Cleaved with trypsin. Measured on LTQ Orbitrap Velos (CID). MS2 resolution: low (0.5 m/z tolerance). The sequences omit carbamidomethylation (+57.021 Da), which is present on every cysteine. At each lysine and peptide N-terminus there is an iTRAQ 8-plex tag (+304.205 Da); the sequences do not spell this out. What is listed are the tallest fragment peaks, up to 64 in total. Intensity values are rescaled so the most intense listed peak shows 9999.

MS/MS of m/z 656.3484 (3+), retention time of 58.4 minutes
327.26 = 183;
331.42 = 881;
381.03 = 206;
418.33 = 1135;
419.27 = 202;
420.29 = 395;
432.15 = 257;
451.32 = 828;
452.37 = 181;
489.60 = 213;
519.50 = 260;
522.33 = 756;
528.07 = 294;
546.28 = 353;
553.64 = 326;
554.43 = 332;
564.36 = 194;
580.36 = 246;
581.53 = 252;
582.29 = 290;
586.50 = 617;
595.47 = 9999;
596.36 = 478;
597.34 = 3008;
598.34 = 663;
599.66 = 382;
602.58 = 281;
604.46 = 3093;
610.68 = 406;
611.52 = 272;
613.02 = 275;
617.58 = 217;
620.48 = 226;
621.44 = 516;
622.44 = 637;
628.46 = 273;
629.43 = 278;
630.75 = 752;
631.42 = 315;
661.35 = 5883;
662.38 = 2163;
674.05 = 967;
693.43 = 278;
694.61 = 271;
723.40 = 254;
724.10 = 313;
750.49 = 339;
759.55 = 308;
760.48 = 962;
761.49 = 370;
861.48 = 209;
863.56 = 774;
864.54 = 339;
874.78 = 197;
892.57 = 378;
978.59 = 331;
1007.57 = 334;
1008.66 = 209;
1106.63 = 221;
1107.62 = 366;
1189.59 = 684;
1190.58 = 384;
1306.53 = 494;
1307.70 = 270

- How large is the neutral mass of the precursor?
  1966.023 Da; that is (m/z − 1.00728) times 3.

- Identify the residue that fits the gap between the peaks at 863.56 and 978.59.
  The difference is 115.03, which corresponds to aspartate (D), residue mass 115.03.

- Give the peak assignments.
  y3 +M[+15.9949]ER: 451.32
y4 +L: 564.36
y5 +P: 661.35
y5^2+: 331.42
y6 +V: 760.48
y7 +T: 861.48
b1 +I: 418.33
b3 +QM[+15.9949]: 693.43
b4 +G: 750.49
b5 +I: 863.56
b6 +D: 978.59
b7 +Q: 1106.63
b8^2+ +T: 604.46
b8-H2O^2+: 595.47
b1 isotope: 419.27
y3 isotope: 452.37
y5 isotope: 662.38
y6 isotope: 761.49
b5 isotope: 864.54

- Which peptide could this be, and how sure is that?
  IQM[+15.9949]GIDQTVPLM[+15.9949]ER
Conf.: high, 90%